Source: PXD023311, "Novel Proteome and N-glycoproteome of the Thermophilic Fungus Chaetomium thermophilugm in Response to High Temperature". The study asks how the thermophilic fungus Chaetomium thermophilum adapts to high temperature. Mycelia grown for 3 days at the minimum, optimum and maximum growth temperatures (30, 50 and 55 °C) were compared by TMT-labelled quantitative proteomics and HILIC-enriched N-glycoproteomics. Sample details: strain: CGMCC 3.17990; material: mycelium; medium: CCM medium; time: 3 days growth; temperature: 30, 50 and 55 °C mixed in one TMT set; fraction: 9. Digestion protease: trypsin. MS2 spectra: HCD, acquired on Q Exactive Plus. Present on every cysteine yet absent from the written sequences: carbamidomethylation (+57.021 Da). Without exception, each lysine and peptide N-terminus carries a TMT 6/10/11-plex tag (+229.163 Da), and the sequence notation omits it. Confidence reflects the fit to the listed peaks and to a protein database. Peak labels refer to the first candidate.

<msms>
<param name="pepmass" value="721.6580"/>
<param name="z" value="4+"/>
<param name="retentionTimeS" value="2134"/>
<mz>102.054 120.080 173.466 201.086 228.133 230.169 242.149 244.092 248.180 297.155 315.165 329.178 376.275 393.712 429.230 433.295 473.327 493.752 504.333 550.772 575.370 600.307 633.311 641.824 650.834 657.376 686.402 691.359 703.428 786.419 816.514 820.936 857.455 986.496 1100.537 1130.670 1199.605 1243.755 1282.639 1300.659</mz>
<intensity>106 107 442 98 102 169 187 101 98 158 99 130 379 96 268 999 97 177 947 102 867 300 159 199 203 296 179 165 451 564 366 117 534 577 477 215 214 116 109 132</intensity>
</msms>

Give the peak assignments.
{"y1": 376.28, "y2": 433.30, "y3": 504.33, "y4": 575.37, "y5": 703.43, "y6": 816.51, "y10": 1130.67, "y11": 1243.76, "b5": 657.38, "b6": 786.42, "b7": 857.46, "b8": 986.50, "b9": 1100.54, "b10": 1199.61, "b11": 1300.66, "y5-NH3": 686.40, "b11-H2O": 1282.64, "int EA": 201.09, "int VQ": 228.13, "int QI": 242.15, "int EN": 244.09, "int NVT-H2O": 297.16, "int NVT": 315.17, "immonium E": 102.05, "cleaved tag": 230.17}

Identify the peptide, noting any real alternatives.
LAAGDEAENVTVQIIGGTVLQAAGK, 0.99

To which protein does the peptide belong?
Coatomer subunit epsilon (CTHT_0052450, G0SDN9, Chaetomium thermophilum), residues 94 to 118.

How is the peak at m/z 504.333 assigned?
For m/z 504.333, the assignment is y3: the last 3 residues (AGK), charge 1+.